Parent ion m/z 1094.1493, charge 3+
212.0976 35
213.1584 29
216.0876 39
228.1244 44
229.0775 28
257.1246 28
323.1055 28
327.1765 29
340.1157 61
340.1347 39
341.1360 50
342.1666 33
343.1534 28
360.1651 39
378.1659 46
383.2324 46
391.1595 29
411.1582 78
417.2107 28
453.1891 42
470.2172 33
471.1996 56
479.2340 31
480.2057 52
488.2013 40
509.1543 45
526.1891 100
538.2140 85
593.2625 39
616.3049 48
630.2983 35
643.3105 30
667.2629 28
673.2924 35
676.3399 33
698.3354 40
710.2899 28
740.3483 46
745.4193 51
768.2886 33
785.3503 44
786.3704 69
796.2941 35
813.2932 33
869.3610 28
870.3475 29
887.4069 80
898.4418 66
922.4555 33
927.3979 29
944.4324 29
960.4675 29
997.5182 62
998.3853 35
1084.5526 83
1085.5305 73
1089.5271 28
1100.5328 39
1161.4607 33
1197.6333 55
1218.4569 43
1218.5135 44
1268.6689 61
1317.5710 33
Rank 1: (pyro)-QNNADFSTILNAYAPNVFVGYETTEC(cam)C(cam)AK
How sure: 0.90
Modified residues: cyclisation to pyroglutamate on the N-terminus, carbamidomethylation on C26 and carbamidomethylation on C27; Molecular formula: C143H210N36O49S2; Calculated mass: 3279.4489 Da; Mass error: -6.9 ppm; Bond coverage: 10 of 28; Protein match: Alanine--tRNA ligase (alaS, A0AAE7TRF8); Neutral mass: 3279.426 Da; Order taken from the database: Q1-A4, F6-F18, C26-K29
Interpreted peaks:
212.0976 35 ?
213.1584 29 ?
216.0876 39 ?
228.1244 44 ?
229.0775 28 ?
257.1246 28 ?
323.1055 28 ?
327.1765 29 ?
340.1157 61 ?
340.1347 39 ?
341.1360 50 ?
342.1666 33 ?
343.1534 28 ?
360.1651 39 ?
378.1659 46 ?
383.2324 46 ?
391.1595 29 ?
411.1582 78 b(4)
417.2107 28 ?
453.1891 42 ?
470.2172 33 ?
471.1996 56 ?
479.2340 31 ?
480.2057 52 ?
488.2013 40 ?
509.1543 45 b(5)-NH3
526.1891 100 b(5)
538.2140 85 y(4)
593.2625 39 ?
616.3049 48 ?
630.2983 35 ?
643.3105 30 ?
667.2629 28 y(5)
673.2924 35 ?
676.3399 33 ?
698.3354 40 ?
710.2899 28 ?
740.3483 46 ?
745.4193 51 ?
768.2886 33 y(6)
785.3503 44 ?
786.3704 69 ?
796.2941 35 ?
813.2932 33 ?
869.3610 28 y(7)
870.3475 29 ?
887.4069 80 ?
898.4418 66 ?
922.4555 33 ?
927.3979 29 ?
944.4324 29 ?
960.4675 29 ?
997.5182 62 ?
998.3853 35 y(8)
1084.5526 83 ?
1085.5305 73 ?
1089.5271 28 ?
1100.5328 39 ?
1161.4607 33 y(9)
1197.6333 55 ?
1218.4569 43 y(10)
1218.5135 44 ?
1268.6689 61 ?
1317.5710 33 y(11)

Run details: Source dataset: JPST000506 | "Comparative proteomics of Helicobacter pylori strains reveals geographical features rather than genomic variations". The sample: organism: Helicobacter pylori. Digestion of the proteins employed trypsin.